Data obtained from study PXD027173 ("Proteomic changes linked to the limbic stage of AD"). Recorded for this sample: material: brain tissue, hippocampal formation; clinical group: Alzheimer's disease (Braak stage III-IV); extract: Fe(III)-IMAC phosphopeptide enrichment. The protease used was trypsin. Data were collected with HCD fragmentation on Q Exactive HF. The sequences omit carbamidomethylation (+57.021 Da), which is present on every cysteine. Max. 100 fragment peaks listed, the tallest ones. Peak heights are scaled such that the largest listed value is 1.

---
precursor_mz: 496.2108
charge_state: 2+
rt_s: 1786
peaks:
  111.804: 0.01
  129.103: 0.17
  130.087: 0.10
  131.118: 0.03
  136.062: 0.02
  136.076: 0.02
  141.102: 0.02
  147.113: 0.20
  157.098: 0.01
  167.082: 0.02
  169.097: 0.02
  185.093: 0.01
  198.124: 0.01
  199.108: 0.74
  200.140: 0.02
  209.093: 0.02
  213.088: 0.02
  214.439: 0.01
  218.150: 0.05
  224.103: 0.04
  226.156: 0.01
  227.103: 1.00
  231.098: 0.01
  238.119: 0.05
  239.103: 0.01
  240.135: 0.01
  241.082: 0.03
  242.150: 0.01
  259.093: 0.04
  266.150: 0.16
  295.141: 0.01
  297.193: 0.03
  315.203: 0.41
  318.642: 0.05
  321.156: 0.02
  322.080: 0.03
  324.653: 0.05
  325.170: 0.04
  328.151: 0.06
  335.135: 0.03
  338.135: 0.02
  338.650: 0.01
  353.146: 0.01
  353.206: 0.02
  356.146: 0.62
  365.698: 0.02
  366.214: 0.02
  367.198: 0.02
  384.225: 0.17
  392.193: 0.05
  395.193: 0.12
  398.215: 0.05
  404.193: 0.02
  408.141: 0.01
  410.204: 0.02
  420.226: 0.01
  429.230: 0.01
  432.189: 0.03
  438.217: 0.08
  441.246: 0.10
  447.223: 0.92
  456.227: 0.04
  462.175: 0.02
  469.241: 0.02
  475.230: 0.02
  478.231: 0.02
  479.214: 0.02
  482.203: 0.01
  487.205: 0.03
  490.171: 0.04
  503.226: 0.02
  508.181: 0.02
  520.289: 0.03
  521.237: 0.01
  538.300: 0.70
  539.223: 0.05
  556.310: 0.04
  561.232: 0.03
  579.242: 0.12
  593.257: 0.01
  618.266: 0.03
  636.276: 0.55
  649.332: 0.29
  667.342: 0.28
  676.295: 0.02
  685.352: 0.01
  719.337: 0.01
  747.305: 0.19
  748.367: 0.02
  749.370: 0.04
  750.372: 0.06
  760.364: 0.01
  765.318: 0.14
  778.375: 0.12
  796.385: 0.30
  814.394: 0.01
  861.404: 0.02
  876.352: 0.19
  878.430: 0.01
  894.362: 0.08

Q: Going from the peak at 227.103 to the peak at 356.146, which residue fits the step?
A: The two peaks differ by 129.043; this matches glutamate (E), residue mass 129.043.

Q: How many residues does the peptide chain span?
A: Residue count: 9.

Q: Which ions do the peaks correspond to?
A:
147.113: y1 +K
218.150: y2 +A
315.203: y3 +P
482.203: y4 +S[Phospho]
539.223: y5 +G
636.276: y6 +P
318.642: y6^2
765.318: y7 +E
894.362: y8 +E
227.103: b2 +PE
356.146: b3 +E
129.103: y1-H2O
130.087: y1-NH3
200.140: y2-H2O
297.193: y3-H2O
384.225: y4-H3PO4
441.246: y5-H3PO4
538.300: y6-H3PO4
618.266: y6-H2O
667.342: y7-H3PO4
747.305: y7-H2O
796.385: y8-H3PO4
876.352: y8-H2O
209.093: b2-H2O
338.135: b3-H2O
579.242: b6-H3PO4
676.295: b7-H3PO4
199.108: a2
328.151: a3
447.223: p-H3PO4^2
487.205: p-H2O^2
141.102: internal PA-CO
169.097: internal PA
231.098: internal EE-CO
241.082: internal EE-H2O
259.093: internal EE
322.080: internal PGS[Phospho]
490.171: internal PGS[Phospho]PA

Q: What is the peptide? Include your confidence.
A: PEEPGS[Phospho]PAK, probability 99%

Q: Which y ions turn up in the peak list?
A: y1, y2, y3, y4, y5, y6, y7 and y8.

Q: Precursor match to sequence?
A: Against the calculated m/z of 496.2102, the error is +1.1 ppm.

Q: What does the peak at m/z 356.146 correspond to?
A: The peak at m/z 356.146 is the ion b3, which here means the first 3 residues (PEE), charge 1+.